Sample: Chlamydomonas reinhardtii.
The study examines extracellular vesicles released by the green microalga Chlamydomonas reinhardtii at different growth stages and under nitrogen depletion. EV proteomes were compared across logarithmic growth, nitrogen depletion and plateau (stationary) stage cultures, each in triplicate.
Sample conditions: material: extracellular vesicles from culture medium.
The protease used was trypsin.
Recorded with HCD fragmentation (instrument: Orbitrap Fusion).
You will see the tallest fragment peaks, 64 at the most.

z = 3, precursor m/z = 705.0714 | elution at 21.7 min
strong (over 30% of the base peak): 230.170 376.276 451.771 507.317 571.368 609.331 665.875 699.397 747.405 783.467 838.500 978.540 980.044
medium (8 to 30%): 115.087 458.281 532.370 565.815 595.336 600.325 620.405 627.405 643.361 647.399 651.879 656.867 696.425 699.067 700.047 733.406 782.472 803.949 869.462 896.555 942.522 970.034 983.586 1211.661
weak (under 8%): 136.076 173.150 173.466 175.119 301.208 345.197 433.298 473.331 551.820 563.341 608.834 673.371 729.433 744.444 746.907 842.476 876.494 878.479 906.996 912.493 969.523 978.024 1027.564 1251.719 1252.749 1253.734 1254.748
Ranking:
1. (tmt)-AEK(tmt)DNNSIYLMK(tmt), probability 0.99
Mods: a TMT 6/10/11-plex tag on the N-terminus, a TMT 6/10/11-plex tag on K3 and a TMT 6/10/11-plex tag on K12 | Calculated mass: 2112.1858 Da | Intensity explained: 52% | Cleavages seen: 9 of 11 | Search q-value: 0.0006 | Protein's organism: Chlamydomonas reinhardtii | Order not shown by the fragments: K3-D4
Annotated peaks:
y4	783.467
b7^2	609.331
b9^2	747.405
p-NH3^3	699.397
b8^2	665.875
cleaved tag	230.170
b4^2	451.771
y1	376.276
y2	507.317
y3	620.405
b10^2	803.949
b6^2	565.815
p-H2O^3	699.067
y5	896.555
b8-H2O^2	656.867
y8	1211.661
y6	983.586
b7-H2O^2	600.325
b11^2	869.462
y11^2	906.996
b1	301.208
imm Y	136.076
y10^2	842.476